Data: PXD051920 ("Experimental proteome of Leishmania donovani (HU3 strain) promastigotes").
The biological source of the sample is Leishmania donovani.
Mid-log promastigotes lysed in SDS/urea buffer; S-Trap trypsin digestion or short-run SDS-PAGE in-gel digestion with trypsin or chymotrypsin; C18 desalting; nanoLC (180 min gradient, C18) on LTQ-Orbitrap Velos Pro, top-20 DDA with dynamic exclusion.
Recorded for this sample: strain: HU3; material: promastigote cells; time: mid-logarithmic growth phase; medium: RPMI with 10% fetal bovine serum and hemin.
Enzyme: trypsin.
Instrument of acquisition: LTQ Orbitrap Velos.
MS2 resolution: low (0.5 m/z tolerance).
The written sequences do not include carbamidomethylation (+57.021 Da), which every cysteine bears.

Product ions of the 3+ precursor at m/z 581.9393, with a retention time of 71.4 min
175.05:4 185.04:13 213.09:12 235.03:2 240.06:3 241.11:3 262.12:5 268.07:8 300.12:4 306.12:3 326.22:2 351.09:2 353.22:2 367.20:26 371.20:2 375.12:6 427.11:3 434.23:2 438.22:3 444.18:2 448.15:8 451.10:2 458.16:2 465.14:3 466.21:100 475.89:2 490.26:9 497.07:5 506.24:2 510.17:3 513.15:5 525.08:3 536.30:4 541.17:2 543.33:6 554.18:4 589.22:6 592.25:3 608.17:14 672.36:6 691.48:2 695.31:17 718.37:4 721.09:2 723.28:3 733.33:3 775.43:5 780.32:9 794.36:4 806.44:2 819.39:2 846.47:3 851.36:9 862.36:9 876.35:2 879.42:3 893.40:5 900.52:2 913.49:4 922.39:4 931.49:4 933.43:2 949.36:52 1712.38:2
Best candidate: HGASCPIGIGVSCSADR
Est. probability: 0.99
Mods: only the fixed ones | Formula: C69H114N24O25S2 | Calculated monoisotopic mass: 1742.7828 Da | Cleavages seen: 10 of 16 | Source protein: fumarate hydratase (CGC20_11625, A0A3S7WY69) | Precursor neutral mass: 1742.796 Da
Peak labels:
175.05 4 y1
185.04 13 ?
213.09 12 ?
235.03 2 ?
240.06 3 ?
241.11 3 ?
262.12 5 ?
268.07 8 ?
300.12 4 ?
306.12 3 ?
326.22 2 ?
351.09 2 ?
353.22 2 b4
367.20 26 ?
371.20 2 ?
375.12 6 ?
427.11 3 ?
434.23 2 ?
438.22 3 b9-H2O++
444.18 2 ?
448.15 8 y4
451.10 2 ?
458.16 2 ?
465.14 3 ?
466.21 100 ?
475.89 2 b10++
490.26 9 ?
497.07 5 ?
506.24 2 ?
510.17 3 ?
513.15 5 b5
525.08 3 ?
536.30 4 ?
541.17 2 ?
543.33 6 ?
554.18 4 ?
589.22 6 ?
592.25 3 b6-H2O
608.17 14 y5
672.36 6 ?
691.48 2 ?
695.31 17 y6 or a7
718.37 4 ?
721.09 2 ?
723.28 3 b7
733.33 3 ?
775.43 5 y15++
780.32 9 b8
794.36 4 y7
806.44 2 ?
819.39 2 ?
846.47 3 ?
851.36 9 y8
862.36 9 ?
876.35 2 ?
879.42 3 ?
893.40 5 b9
900.52 2 ?
913.49 4 ?
922.39 4 ?
931.49 4 ?
933.43 2 ?
949.36 52 ?
1712.38 2 ?